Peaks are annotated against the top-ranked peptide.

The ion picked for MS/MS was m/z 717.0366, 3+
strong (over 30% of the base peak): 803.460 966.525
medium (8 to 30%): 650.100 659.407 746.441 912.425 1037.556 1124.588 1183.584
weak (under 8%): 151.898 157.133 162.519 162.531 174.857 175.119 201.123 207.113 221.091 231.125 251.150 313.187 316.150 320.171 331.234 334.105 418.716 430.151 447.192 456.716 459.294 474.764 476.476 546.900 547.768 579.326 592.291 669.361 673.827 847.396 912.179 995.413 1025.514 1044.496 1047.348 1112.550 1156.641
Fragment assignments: 803.460: y(8), 966.525: y(9), 746.441: y(7), 912.425: b(8), 1183.584: b(11), 1037.556: y(10), 1124.588: y(11), 659.407: y(6), 592.291: b(11)++, 459.294: y(4), 1112.550: b(10), 1025.514: b(9), 456.716: b(8)++, 331.234: y(3), 673.827: b(12)++, 474.764: y(9)-H2O++, 547.768: b(10)-H2O++, 221.091: int(YG), 447.192: int(LMSD), 313.187: int(IQA), 334.105: int(MSD), 201.123: int(LS), 316.150: int(SDL), 579.326: b(5)
Candidate: KHEALMSDLSAYGSSIQALK, confident
Mods: none; Theoretical neutral mass: 2148.0885 Da; Error: -0.2 ppm; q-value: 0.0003; Residues whose order the peaks leave open: K1-L5, M6-D8, S15-I16, A18-K20

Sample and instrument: The specimen is from Carassius carassius. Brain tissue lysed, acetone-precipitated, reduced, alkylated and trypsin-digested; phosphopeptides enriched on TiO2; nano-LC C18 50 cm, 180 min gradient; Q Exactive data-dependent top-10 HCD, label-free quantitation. Sample conditions: material: brain; extract: phosphopeptides (TiO2 enrichment). Digestion: trypsin. MS instrument: Q Exactive.